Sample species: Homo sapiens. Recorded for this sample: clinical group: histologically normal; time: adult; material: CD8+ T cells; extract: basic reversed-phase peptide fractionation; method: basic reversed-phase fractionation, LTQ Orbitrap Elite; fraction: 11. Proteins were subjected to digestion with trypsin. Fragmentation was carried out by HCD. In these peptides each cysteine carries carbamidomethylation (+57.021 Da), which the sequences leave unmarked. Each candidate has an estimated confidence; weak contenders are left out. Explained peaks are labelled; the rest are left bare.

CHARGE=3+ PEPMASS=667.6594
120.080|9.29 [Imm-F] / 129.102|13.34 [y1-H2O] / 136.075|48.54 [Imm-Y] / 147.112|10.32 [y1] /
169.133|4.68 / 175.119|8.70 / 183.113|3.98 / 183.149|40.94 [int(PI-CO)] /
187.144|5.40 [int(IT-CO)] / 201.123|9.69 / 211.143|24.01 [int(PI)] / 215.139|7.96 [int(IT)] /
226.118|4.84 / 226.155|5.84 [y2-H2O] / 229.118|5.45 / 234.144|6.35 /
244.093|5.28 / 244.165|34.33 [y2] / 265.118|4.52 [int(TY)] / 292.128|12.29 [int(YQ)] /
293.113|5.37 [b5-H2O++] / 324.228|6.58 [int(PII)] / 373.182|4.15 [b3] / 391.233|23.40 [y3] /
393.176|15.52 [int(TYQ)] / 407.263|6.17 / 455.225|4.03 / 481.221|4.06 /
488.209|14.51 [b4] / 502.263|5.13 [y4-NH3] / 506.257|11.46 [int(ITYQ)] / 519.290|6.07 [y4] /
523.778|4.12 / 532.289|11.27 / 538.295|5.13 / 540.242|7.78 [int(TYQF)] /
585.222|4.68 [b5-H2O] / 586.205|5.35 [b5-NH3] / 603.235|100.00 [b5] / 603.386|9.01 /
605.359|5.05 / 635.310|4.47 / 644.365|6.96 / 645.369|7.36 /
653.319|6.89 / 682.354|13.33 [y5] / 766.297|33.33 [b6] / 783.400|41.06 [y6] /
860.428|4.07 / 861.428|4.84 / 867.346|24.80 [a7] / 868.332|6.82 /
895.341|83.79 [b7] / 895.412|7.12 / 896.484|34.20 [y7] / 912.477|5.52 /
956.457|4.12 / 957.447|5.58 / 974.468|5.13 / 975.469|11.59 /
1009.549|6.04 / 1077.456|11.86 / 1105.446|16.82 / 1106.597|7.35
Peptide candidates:
- RSEDDYEPIITYQFPK	confident
Modified residues: none
Precursor mass error: +1.8 ppm
Explained intensity: 75%
Protein: DENN domain-containing protein 2D (DENND2D, Q9H6A0)
Position in protein: 66-81
Observed mass: 1999.956 Da
Order not fixed by the main ion series: R1-E3, P8-I9